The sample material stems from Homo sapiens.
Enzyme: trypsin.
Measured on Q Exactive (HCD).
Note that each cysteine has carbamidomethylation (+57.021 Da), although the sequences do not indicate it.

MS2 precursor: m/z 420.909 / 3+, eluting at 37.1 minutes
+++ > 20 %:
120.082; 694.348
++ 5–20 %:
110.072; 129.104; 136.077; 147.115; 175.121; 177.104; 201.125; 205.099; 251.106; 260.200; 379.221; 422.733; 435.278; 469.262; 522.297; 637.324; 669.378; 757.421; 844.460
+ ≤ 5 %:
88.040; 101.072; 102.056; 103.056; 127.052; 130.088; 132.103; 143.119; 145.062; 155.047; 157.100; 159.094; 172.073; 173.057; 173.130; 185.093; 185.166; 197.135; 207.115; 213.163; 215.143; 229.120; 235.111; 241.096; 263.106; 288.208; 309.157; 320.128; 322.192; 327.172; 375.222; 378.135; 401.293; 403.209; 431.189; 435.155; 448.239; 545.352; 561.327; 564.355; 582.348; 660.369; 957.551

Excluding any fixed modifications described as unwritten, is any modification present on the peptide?
No modifications to list.

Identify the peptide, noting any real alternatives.
* FGVLSPDELKR [0.99]

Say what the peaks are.
175.121  y1
545.352  y4
660.369  y5
757.421  y6
379.221  y6^2
844.460  y7
422.733  y7^2
957.551  y8
205.099  b2
177.104  a2
129.104  GV-CO internal
157.100  GV internal
173.130  LS-CO internal
185.093  SP internal
185.166  VL-CO internal
201.125  LS internal
213.163  VL internal
88.040  D immonium
102.056  E immonium
120.082  F immonium

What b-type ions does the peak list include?
b2.

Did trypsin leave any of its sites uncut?
1; cleavage was missed after K10.